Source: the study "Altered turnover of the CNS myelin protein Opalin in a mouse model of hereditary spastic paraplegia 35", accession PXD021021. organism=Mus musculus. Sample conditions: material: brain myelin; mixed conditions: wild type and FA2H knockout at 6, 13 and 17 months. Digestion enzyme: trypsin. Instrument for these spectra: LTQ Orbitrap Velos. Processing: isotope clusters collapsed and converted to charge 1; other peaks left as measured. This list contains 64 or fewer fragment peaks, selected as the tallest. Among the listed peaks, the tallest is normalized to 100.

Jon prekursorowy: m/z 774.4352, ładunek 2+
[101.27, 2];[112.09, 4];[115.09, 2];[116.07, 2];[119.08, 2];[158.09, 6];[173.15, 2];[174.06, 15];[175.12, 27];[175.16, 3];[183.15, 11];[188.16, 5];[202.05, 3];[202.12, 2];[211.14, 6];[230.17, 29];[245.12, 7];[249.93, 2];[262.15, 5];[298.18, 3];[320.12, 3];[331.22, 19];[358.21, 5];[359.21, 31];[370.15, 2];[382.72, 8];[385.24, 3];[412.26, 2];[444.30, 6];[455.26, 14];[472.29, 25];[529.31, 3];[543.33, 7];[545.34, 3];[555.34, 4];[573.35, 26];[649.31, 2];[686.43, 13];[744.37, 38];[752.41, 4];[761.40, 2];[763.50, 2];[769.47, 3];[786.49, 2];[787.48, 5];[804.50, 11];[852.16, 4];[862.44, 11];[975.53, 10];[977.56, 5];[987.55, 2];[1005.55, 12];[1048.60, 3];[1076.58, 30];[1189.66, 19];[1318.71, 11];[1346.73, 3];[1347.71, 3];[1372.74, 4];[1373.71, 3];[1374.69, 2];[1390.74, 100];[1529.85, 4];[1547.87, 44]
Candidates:
#1 (tmt)-ELTITW(diox)APLSR [0.90]
Precursor mass error: +0.0 ppm
Explained intensity: 66%
Organism: Mus musculus
Order taken from the database: P8-L9
Assignments:
[101.27, 2] (?);[112.09, 4] (R-17 immonium);[115.09, 2] (?);[116.07, 2] (?);[119.08, 2] (?);[158.09, 6] (y1-17);[173.15, 2] (?);[174.06, 15] (?);[175.12, 27] (y1);[175.16, 3] (?);[183.15, 11] (internal-PL-28);[188.16, 5] (?);[202.05, 3] (?);[202.12, 2] (?);[211.14, 6] (internal-PL);[230.17, 29] (whole tag);[245.12, 7] (y2-17);[249.93, 2] (?);[262.15, 5] (y2);[298.18, 3] (internal-PLS);[320.12, 3] (internal-TW(diox));[331.22, 19] (a1);[358.21, 5] (y3-17);[359.21, 31] (b1);[370.15, 2] (?);[382.72, 8] (?);[385.24, 3] (?);[412.26, 2] (?);[444.30, 6] (a2);[455.26, 14] (y4-17);[472.29, 25] (b2);[529.31, 3] (?);[543.33, 7] (y5);[545.34, 3] (?);[555.34, 4] (b3-18);[573.35, 26] (b3);[649.31, 2] (?);[686.43, 13] (b4);[744.37, 38] (y6-17);[752.41, 4] (?);[761.40, 2] (y6);[763.50, 2] (?);[769.47, 3] (b5-18);[786.49, 2] (?);[787.48, 5] (b5);[804.50, 11] (?);[852.16, 4] (?);[862.44, 11] (y7);[975.53, 10] (y8);[977.56, 5] (a6);[987.55, 2] (b6-18);[1005.55, 12] (b6);[1048.60, 3] (?);[1076.58, 30] (b7);[1189.66, 19] (y10);[1318.71, 11] (?);[1346.73, 3] (?);[1347.71, 3] (?);[1372.74, 4] (?);[1373.71, 3] (?);[1374.69, 2] (?);[1390.74, 100] (?);[1529.85, 4] (?);[1547.87, 44] (p)